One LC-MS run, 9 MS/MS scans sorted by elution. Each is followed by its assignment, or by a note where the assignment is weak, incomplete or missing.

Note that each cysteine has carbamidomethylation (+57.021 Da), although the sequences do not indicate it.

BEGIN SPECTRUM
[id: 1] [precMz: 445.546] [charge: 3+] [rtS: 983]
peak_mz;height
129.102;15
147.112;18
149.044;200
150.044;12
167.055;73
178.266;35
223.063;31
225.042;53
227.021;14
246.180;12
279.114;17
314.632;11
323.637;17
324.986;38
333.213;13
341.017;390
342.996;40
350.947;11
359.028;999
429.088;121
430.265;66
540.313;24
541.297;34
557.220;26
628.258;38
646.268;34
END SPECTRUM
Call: EHHGNAMQPSVK (90%)
Backbone bonds with an ion: 5 of 11
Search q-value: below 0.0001
Residues whose order the peaks leave open: E1-A6, M7-Q8
Marked peaks:
y4 430.265
b6-H2O 628.258
y5-NH3 541.297
b6 646.268
b5-H2O 557.220
y5-H2O 540.313
y1 147.112
b5-H2O^2 279.114
b6^2 323.637
y1-H2O 129.102
y3 333.213
y2 246.180
b6-H2O^2 314.632

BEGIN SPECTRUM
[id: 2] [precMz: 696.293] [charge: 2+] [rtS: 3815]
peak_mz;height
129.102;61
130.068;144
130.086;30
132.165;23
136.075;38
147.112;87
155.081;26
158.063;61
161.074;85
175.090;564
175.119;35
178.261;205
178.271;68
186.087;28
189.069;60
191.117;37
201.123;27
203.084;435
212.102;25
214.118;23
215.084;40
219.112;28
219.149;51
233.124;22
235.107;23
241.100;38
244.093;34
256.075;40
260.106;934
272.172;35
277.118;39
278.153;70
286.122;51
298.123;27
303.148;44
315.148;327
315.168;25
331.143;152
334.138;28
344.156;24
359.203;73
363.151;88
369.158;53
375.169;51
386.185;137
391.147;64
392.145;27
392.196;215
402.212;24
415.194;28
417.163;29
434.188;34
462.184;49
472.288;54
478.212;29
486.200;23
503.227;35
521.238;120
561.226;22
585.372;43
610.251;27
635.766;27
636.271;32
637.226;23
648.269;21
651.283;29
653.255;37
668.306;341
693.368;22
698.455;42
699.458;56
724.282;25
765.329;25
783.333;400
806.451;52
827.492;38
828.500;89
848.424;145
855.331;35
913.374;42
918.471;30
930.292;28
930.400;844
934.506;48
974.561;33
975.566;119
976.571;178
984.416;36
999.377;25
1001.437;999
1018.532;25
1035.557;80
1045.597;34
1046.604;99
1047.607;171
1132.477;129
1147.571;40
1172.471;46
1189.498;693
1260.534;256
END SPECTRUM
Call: MAGMAFDFENMK (99%)
Backbone bonds with an ion: 11 of 11
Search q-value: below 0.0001
Residues whose order the peaks leave open: none
Marked peaks:
y8 1001.437
b3 260.106
y7 930.400
y10 1189.498
a2 175.090
b2 203.084
y6 783.333
y5 668.306
y11 1260.534
y3 392.196
AGMA internal 331.143
y9 1132.477
y4 521.238
a4 363.151
y1 147.112
GM-CO internal 161.074
y2 278.153
b4 391.147
y1-H2O 129.102
GM internal 189.069
y3-NH3 375.169
b5 462.184
y10-NH3 1172.471
y7-NH3 913.374
FE internal 277.118
AF-CO internal 191.117
y8-NH3 984.416
y4-H2O 503.227
a5 434.188
EN internal 244.093
y1-NH3 130.086
y5-NH3 651.283
AFD internal 334.138
AF internal 219.112
DFE internal 392.145
y6-H2O 765.329
b7 724.282
Likely also present: ASGQAFELILSPR (2+), giving y1 175.119, y2 272.172, b4 344.156, y3 359.203, b5 415.194, y4 472.288, y5 585.372, y6 698.455, y7 827.492, y8 974.561, y9 1045.597

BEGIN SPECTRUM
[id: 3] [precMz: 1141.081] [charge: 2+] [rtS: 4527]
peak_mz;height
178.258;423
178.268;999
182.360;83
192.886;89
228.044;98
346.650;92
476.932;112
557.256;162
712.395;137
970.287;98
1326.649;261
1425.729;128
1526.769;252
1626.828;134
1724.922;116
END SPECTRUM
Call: DPSSAVVVTVGDELEAPEPITR (60%)
Marked peaks:
y12 1326.649
y14 1526.769
b6 557.256
y6 712.395
y13 1425.729
y16 1724.922

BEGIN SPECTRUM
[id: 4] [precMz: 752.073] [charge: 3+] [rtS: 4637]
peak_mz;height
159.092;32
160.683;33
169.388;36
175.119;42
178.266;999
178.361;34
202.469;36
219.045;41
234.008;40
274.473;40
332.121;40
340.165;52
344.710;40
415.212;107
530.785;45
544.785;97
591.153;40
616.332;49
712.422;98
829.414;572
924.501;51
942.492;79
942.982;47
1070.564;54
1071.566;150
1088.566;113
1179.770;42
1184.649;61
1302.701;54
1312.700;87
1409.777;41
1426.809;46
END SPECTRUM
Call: KEDLILPDFLQLPTQGPSSR (90%)
Backbone bonds with an ion: 7 of 19
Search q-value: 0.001
Residues whose order the peaks leave open: K1-L6, P7-D8, P13-S19
Marked peaks:
y8 829.414
b9 1071.566
y8^2 415.212
b6 712.422
b11 1312.700
y9 942.492
b10 1184.649
y10 1070.564
b8 924.501
y1 175.119

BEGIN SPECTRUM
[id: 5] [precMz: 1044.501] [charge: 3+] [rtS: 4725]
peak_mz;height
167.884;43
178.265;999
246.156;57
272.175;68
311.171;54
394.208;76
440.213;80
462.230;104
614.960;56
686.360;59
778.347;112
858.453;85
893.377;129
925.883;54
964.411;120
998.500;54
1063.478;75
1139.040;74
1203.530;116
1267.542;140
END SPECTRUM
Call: WLPAAATFPVQDPASGAALGM[Oxidation]VADCGVSEAR (90%)
Backbone bonds with an ion: 8 of 30
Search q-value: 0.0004
Residues whose order the peaks leave open: W1-F8, P9-L19, G20-M21, C25-V27, S28-E29, A30-R31
Marked peaks:
y12 1267.542
y8 893.377
y9 964.411
y7 778.347
y4 462.230
b8 858.453
PVQD internal 440.213
y10 1063.478
a2 272.175
y2 246.156
PAAA internal 311.171

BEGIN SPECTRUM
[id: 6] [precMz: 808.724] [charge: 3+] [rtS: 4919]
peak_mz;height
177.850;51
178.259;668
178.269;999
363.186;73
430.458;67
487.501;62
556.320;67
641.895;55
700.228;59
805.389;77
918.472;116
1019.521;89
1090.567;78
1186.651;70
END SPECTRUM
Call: SLQTDSSNTDTALATLEEALSEK (60%)
Marked peaks:
y8 918.472
y9 1019.521
y10 1090.567
y7 805.389
y3 363.186

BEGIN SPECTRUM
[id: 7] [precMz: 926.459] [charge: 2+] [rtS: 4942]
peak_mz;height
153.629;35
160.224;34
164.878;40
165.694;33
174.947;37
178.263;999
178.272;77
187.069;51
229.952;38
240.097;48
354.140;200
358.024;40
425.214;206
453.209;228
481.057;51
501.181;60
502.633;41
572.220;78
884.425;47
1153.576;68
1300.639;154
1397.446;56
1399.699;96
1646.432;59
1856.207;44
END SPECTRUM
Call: [Gln->pyro-Glu]-QQNVVFNAETYSDLIK (90%)
Backbone bonds with an ion: 6 of 15
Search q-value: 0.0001
Residues whose order the peaks leave open: Q1-Q2, N7-A8, E9-K16
Marked peaks:
b4 453.209
a4 425.214
b3 354.140
y11 1300.639
y12 1399.699
y10 1153.576
b2 240.097
b8 884.425

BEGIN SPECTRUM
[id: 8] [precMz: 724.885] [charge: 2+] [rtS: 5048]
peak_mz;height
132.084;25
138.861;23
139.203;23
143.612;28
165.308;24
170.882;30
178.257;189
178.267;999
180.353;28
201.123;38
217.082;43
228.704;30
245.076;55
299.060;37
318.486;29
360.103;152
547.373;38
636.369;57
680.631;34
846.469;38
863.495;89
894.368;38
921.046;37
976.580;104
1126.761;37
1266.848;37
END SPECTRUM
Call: DEDILQVLQFTK (90%)
Backbone bonds with an ion: 5 of 11
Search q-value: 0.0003
Residues whose order the peaks leave open: D1-E2, Q6-V7, L8-K12
Marked peaks:
b3 360.103
y8 976.580
y7 863.495
y5 636.369
b2 245.076
a2 217.082
y7-NH3 846.469

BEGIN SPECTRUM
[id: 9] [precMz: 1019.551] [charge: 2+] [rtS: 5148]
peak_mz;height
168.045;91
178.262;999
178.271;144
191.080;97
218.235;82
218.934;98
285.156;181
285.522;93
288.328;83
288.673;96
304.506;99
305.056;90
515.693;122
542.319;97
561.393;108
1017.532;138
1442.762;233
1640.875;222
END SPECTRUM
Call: GINLPTPAGLSPGDLDVFVR (60%)
Marked peaks:
y14 1442.762
y16 1640.875
b3 285.156
y9 1017.532

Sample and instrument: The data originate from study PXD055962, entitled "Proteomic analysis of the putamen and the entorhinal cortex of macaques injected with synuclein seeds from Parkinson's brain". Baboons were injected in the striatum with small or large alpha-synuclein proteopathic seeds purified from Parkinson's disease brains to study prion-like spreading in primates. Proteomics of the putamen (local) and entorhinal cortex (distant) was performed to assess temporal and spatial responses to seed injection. The enzyme used for digestion was trypsin. MS2 spectra: HCD, acquired on Orbitrap Fusion Lumos.